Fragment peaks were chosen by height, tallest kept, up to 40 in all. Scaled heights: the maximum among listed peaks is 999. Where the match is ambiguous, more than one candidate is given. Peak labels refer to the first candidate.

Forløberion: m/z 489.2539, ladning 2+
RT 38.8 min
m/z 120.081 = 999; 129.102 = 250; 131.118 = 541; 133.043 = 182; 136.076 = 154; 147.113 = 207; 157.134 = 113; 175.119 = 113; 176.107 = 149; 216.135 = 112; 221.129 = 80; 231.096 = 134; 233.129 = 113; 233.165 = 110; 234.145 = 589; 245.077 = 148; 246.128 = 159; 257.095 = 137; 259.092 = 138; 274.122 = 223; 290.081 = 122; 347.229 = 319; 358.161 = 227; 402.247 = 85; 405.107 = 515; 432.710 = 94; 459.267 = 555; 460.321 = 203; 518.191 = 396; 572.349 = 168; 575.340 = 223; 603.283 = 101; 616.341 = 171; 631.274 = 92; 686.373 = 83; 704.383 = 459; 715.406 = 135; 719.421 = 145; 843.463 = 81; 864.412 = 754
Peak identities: 147.113 y1, 234.145 y2, 347.229 y3, 575.340 y5, 704.383 y6, 864.412 y7, 432.710 y7²⁺, 274.122 b2, 518.191 b4, 631.274 b5, 129.102 y1-H2O, 216.135 y2-H2O, 686.373 y6-H2O, 246.128 a2, 603.283 a5, 245.077 internal ED, 290.081 internal C(+57.02)E, 358.161 internal EDL, 405.107 internal C(+57.02)ED, 133.043 Imm-C(cam)
Shortlist:
  IC(+57.02)EDLLSK (0.50)
  LC(+57.02)EDLLSK (0.50)
Precursor neutral mass: 976.493 Da

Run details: Organism of origin: Chlamydomonas reinhardtii. Experimental condition: strain: 21gr (CC-1690, mt+); genotype: wild type; material: cilia. The peptides result from digestion with trypsin. Peptides were fragmented with HCD and the spectra were recorded on Q Exactive HF.